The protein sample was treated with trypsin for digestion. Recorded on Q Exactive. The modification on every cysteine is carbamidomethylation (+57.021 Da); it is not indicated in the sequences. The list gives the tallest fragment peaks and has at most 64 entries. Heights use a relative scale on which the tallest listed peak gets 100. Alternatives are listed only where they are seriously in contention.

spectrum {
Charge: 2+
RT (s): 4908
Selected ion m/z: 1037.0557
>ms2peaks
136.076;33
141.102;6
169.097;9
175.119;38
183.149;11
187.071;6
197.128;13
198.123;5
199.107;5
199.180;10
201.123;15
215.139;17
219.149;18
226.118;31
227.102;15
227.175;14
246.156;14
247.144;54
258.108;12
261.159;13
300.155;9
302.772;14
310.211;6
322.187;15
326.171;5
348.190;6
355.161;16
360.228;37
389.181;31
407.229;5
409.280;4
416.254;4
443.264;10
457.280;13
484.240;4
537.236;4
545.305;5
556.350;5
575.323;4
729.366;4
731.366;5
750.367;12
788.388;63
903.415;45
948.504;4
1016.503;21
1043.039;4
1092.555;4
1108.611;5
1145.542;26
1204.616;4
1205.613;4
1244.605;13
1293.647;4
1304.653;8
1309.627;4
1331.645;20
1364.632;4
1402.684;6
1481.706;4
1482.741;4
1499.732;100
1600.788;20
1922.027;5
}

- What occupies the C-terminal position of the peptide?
  R = arginine.

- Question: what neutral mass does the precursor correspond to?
  2072.097 Da. Working: subtract the proton mass 1.00728 from the m/z, then multiply by 2.

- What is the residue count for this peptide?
  Its length is 20 residues.

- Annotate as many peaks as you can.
  175.119 y1 | 246.156 y2 | 545.305 y5 | 731.366 y7 | 788.388 y8 | 903.415 y9 | 1016.503 y10 | 1145.542 y11 | 1244.605 y12 | 1331.645 y13 | 1402.684 y14 | 1499.732 y15 | 750.367 y15²⁺ | 1600.788 y16 | 247.144 b2 | 360.228 b3 | 556.350 b5-H2O | 219.149 a2 | 141.102 internal PA-CO | 169.097 internal PA | 187.071 internal GE | 197.128 internal LT-H2O | 199.107 internal TP | 199.180 internal LL-CO | 215.139 internal LT | 227.175 internal LL | 261.159 internal FL | 300.155 internal EVA | 484.240 internal PASVE

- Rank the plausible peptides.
  #1 VFLLTPASVEIDGGEVAEAR (prob. 0.90)

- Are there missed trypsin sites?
  None present.

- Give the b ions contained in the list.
  b2 and b3.

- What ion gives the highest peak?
  That peak, m/z 1499.732, is y15: the last 15 residues (PASVEIDGGEVAEAR), charge 1+.

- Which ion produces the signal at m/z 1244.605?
  The ion y12 accounts for m/z 1244.605: the last 12 residues (VEIDGGEVAEAR), charge 1+.